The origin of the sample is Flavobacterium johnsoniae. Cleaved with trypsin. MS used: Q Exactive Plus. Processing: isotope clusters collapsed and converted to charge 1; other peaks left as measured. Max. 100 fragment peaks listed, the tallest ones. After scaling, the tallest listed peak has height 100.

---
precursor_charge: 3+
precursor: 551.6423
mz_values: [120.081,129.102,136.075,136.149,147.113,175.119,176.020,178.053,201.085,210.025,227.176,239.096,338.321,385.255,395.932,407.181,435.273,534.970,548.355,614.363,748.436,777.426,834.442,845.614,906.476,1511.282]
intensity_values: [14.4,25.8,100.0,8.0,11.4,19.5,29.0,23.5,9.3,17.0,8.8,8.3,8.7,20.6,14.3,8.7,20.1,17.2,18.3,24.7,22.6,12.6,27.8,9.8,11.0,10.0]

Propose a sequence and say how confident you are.
HALLLAEAGYTQPIR - confident

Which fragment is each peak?
y1 (175.12) | y3 (385.26) | y5 (614.36) | y6 (777.43) | y7 (834.44) | b4 (435.27) | b5 (548.36) | b7 (748.44) | int AE (201.09) | int LL (227.18) | Imm-Y (136.08)

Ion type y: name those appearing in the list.
y1, y3, y5, y6 and y7.

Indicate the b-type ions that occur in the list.
b4, b5 and b7.

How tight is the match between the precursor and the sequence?
The theoretical m/z is 551.6421, which gives an error of +0.3 ppm.